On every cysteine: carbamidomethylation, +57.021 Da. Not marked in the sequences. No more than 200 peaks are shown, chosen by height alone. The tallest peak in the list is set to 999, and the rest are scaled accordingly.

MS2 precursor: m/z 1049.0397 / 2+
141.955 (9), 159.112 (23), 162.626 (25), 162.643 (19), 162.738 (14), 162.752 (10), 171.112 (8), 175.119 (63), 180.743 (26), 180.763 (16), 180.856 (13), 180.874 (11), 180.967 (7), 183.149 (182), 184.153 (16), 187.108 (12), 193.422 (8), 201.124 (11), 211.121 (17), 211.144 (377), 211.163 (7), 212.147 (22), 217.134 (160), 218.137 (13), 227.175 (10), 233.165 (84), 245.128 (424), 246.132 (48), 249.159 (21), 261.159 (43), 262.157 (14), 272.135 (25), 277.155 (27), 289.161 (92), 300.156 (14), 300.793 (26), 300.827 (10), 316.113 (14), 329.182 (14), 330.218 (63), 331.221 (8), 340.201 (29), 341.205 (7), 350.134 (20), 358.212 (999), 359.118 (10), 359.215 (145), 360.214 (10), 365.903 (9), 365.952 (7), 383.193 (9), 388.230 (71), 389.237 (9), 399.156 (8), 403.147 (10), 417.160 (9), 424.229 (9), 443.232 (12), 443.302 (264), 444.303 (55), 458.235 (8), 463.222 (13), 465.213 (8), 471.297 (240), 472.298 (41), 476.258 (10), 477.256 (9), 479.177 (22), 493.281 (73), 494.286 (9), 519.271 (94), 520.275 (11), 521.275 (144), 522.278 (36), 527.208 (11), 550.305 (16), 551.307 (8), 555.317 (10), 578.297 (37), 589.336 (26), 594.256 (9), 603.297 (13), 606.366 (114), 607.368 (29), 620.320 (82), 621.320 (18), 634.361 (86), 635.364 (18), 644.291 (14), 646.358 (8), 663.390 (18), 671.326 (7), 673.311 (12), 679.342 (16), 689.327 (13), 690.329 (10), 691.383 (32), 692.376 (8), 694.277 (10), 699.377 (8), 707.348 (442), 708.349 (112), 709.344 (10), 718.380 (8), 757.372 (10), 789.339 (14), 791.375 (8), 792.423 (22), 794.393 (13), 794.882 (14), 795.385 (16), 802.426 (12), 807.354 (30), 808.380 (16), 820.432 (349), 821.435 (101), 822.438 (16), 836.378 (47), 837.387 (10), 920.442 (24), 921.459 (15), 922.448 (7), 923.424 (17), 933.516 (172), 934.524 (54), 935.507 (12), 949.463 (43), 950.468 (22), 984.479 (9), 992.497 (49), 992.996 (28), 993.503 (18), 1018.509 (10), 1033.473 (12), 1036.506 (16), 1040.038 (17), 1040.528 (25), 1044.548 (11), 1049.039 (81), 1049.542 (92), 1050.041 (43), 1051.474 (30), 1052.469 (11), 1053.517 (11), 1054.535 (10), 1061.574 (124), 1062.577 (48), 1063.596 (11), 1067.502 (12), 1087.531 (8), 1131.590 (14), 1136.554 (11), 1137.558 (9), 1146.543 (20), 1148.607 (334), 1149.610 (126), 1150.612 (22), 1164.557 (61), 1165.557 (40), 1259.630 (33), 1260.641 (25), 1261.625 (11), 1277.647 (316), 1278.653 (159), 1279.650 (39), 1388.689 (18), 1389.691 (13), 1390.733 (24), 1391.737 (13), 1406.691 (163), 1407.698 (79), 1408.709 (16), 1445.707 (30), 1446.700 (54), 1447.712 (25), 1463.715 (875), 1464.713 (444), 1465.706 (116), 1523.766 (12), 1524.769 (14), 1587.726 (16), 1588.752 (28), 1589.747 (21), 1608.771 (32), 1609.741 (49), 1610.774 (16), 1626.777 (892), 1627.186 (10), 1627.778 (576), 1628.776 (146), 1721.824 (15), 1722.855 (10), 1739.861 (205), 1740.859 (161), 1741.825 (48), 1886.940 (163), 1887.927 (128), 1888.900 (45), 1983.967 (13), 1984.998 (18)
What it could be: {"LPFIYGEESQIISTMVNR": "99%"}
Modified residues: none
Mass error: +1.7 ppm
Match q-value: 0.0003
Precursor neutral mass: 2096.065 Da
Order not fixed by the main ion series: none
Interpreted peaks: b3 (358.212); y14 (1626.777); y13 (1463.715); y14+i (1627.778); y13+i (1464.713); y6 (707.348); PF internal (245.128); b2 (211.144); b7 (820.432); y10 (1148.607); b11 (1277.647); a4 (443.302); b4 (471.297); y15 (1739.861); a2 (183.149); y8 (933.516); y16 (1886.940); y12 (1406.691); y15+i (1740.859); PF-CO internal (217.134); b11+i (1278.653); y14+2i (1628.776); b3+i (359.215); PFIY internal (521.275); y10+i (1149.610); y9 (1061.574); y13+2i (1465.706); a5 (606.366); y6+i (708.349); b7+i (821.435); y4 (519.271); p^2+i (1049.542); y2 (289.161); b5 (634.361); FI-CO internal (233.165); y5 (620.320); p^2 (1049.039); y12+i (1407.698); y3 (388.230); y1 (175.119); a3 (330.218); b10 (1164.557); a4+i (444.303); y13-NH3 (1446.700); y8+i (934.524); y14-NH3 (1609.741); y17^2 (992.497); y9+i (1062.577); PF internal+i (246.132); b8 (949.463); p^2+2i (1050.041); FI internal (261.159); b4+i (472.298); b10+i (1165.557); b11+2i (1279.650); PFIYG internal (578.297); PFIY internal+i (522.278); b11-H2O (1259.630); b6 (691.383); y14-H2O (1608.771); y13-H2O (1445.707); b3-H2O (340.201); a5+i (607.368); y17^2+i (992.996); IY internal (277.155); b11-H2O+i (1260.641); y13-NH3+i (1447.712); p-NH3^2 (1040.528); y2-NH3 (272.135); b12 (1390.733); b2+i (212.147); YGEE internal (479.177); b8+i (950.468); y10+2i (1150.612); IY-CO internal (249.159); b10-H2O (1146.543); YGE internal (350.134); y17^2+2i (993.503); y5+i (621.320); b5+i (635.364); y12-H2O (1388.689); a6 (663.390); p-H2O^2 (1040.038); a2+i (184.153); y12+2i (1408.709); b9 (1036.506); b7+2i (822.438); SQI internal (329.182); GEE internal (316.113); y10-NH3 (1131.590); y12-H2O+i (1389.691); b12+i (1391.737); PF-CO internal+i (218.137); y5-NH3 (603.297); IYGE internal (463.222); y17 (1983.967); y4+i (520.275); y9-NH3 (1044.548); IS internal (201.124); GEES internal (403.147); II internal (227.175); y15-NH3 (1722.855); y3+i (389.237); a3+i (331.221); b3-H2O+i (341.205)

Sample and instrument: The sample was obtained from Rattus norvegicus. Sample details: strain: Sprague-Dawley; material: liver; treatment: none (standard diet alone); dose: 0 mg/kg body weight; medium: standard diet; time: 12 weeks. Proteins were cut into peptides with trypsin. The mass spectrometer used was Q Exactive, with HCD as the fragmentation method.